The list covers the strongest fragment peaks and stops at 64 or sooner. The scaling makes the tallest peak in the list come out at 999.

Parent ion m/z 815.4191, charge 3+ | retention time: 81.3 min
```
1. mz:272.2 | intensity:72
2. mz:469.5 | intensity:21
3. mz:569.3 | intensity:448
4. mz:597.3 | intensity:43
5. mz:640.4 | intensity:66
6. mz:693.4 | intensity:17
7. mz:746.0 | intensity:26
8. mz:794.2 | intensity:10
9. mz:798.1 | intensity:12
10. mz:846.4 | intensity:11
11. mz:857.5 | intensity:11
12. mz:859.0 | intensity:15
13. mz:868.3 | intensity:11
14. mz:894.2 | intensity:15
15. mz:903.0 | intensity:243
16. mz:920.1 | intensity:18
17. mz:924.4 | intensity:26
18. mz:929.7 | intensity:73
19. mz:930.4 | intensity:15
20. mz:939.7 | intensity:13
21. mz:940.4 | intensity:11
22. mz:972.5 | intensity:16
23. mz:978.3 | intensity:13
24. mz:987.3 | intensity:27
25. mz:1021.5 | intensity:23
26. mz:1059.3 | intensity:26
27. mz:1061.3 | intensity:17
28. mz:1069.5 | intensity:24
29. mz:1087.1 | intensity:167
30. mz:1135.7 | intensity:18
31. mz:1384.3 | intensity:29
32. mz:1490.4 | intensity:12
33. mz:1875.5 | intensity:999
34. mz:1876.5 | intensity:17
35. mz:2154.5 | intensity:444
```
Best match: GPVGYGGSSSASAAEVISNLAPSIPR
Estimated confidence: possible, 60%
Measured neutral mass: 2443.235 Da
Peak labels: 272.2 [y2 +PR], 569.3 [y5 +PSI], 640.4 [y6 +A], 746.0 [b17^2], 903.0 [b20^2 +SNL], 987.3 [b22^2 +AP], 1021.5 [b23-H2O^2], 1087.1 [b24^2 or y23-H2O^2]

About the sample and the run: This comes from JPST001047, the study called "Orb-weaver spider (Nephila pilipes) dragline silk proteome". Species sampled: Nephila pilipes. Sample conditions: material: dragline silk. Digestion protease: trypsin. The mass spectrometer was LTQ Orbitrap. The fragment scans are low resolution (about ±0.5 m/z).